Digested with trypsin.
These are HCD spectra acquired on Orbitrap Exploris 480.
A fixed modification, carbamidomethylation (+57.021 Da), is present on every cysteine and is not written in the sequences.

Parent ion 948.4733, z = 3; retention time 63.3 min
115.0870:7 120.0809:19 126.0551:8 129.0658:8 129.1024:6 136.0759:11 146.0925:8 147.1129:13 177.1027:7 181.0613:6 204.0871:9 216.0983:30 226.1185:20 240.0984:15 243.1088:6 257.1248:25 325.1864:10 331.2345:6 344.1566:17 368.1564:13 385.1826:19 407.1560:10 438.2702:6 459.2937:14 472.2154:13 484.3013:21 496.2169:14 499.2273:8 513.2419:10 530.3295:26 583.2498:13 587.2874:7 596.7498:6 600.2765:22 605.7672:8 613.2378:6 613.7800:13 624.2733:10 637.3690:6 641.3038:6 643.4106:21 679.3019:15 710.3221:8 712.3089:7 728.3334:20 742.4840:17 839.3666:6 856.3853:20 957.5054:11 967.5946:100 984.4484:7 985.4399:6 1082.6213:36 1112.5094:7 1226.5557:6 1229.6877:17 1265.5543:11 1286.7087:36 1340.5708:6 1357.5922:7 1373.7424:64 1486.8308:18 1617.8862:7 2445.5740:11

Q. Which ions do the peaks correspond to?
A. 147.1129 y1 | 331.2345 y3 | 459.2937 y4 | 530.3295 y5 | 643.4106 y6 | 742.4840 y7 | 967.5946 y9 | 484.3013 y9^2 | 1082.6213 y10 | 1229.6877 y11 | 1286.7087 y12 | 1373.7424 y13 | 1486.8308 y14 | 216.0983 b2 | 344.1566 b3 | 472.2154 b4 | 600.2765 b5 | 728.3334 b6 | 856.3853 b7 | 984.4484 b8 | 1112.5094 b9 | 1226.5557 b10 | 1357.5922 b11 | 129.1024 y1-H2O | 583.2498 b5-NH3 | 710.3221 b6-H2O | 839.3666 b7-NH3 | 1340.5708 b11-NH3 | 226.1185 PQ internal | 243.1088 QN internal | 257.1248 QQ internal | 325.1864 PQV internal | 385.1826 QQQ internal | 407.1560 SGFD internal | 438.2702 PQVL internal | 499.2273 QQQN internal | 513.2419 QQQQ internal | 637.3690 PQVLAQ internal | 120.0809 Imm-F

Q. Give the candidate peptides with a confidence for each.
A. {"SQQQQQQQQNMLSGFDPQVLAQALK": "99%"}

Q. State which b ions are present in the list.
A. b2, b3, b4, b5, b6, b7, b8, b9, b10 and b11.

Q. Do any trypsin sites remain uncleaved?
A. Zero.

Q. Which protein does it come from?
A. Cruciferin CRU1 (CRU1, P33525, Brassica napus), residues 240 to 264 (not unique: other genes encoding it, 6).